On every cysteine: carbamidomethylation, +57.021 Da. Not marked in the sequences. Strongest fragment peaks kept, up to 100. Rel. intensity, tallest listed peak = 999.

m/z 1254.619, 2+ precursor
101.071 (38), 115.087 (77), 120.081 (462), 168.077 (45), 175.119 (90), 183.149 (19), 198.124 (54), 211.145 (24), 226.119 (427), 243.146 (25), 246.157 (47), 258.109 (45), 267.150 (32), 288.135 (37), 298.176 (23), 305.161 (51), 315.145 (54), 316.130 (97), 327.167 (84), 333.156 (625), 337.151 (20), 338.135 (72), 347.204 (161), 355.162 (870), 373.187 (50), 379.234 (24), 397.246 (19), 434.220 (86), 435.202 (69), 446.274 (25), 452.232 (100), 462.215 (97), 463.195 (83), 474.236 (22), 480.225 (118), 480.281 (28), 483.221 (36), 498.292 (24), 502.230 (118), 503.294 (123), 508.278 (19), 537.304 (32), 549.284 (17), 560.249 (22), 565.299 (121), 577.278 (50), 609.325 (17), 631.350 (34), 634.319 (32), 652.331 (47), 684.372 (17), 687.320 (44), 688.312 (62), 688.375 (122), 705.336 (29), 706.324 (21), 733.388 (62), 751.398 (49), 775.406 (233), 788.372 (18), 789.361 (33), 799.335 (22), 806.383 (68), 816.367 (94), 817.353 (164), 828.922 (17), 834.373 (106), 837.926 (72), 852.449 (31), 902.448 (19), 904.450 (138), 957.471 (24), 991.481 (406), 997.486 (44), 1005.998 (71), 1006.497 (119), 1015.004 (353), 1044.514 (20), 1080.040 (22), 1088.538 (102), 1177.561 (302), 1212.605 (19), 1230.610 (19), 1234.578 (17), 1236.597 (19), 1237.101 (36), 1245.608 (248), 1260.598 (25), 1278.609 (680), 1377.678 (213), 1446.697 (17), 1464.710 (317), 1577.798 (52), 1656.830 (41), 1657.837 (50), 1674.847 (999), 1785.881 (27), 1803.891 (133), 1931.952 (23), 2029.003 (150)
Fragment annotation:
175.119,y_1+
246.157,y_2+
347.204,y_3+
446.274,y_4+
503.294,y_5+
631.350,y_6+
688.375,y_7+
775.406,y_8+
904.450,y_9+
991.481,y_10+
1177.561,y_11+
1278.609,y_12+
1377.678,y_13+
1464.710,y_14+
1577.798,y_15+
1674.847,y_16+
837.926,y_16++
1803.891,y_17+
902.448,y_17++
1931.952,y_18+
2029.003,y_19+
1015.004,y_19++
1088.538,y_20++
333.156,b_3+
480.225,b_4+
577.278,b_5+
705.336,b_6+
834.373,b_7+
1044.514,b_9+
1230.610,b_11+
1260.598,y_12-H2O+
1446.697,y_14-H2O+
1656.830,y_16-H2O+
828.922,y_16-H2O++
1785.881,y_17-H2O+
957.471,y_18-H2O++
1005.998,y_19-H2O++
1006.497,y_19-NH3++
168.077,b_2-H2O+
315.145,b_3-H2O+
316.130,b_3-NH3+
462.215,b_4-H2O+
463.195,b_4-NH3+
560.249,b_5-NH3+
687.320,b_6-H2O+
688.312,b_6-NH3+
816.367,b_7-H2O+
817.353,b_7-NH3+
1212.605,b_11-H2O+
101.071,a_1+
305.161,a_3+
452.232,a_4+
549.284,a_5+
806.383,a_7+
1245.608,precursor-H2O++
183.149,int PL-CO
198.124,int PQ-CO
211.145,int PL
226.119,int PQ
258.109,int QE
288.135,int TW
298.176,int PLS
337.151,int PQE-H2O
355.162,int PQE
373.187,int FPQ
397.246,int PLSV
474.236,int SVTW
498.292,int PLSVT
502.230,int FPQE
565.299,int PQEPL
652.331,int PQEPLS
684.372,int PLSVTW
120.081,imm. F
1657.837,y_16-H2O+ M+1
Proposed peptides:
#1 QGFFPQEPLSVTWSESGQGVTAR (0.99)
Modified residues: none
Calculated mass: 2507.2081 Da
Intensity explained: 91%
From protein: Immunoglobulin heavy constant alpha 1 (IGHA1, P01876)
Residues: 29-51
Taxon: Homo sapiens
Observed mass: 2507.223 Da
Order not shown by the fragments: Q1-F3

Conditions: The sample was sourced from Homo sapiens. Sample conditions: material: stimulated saliva; extract: LysC and trypsin digest; method: nano-LC C18 reversed phase, Q Exactive HF, top12 DDA HCD. The peptide ions were fragmented by HCD.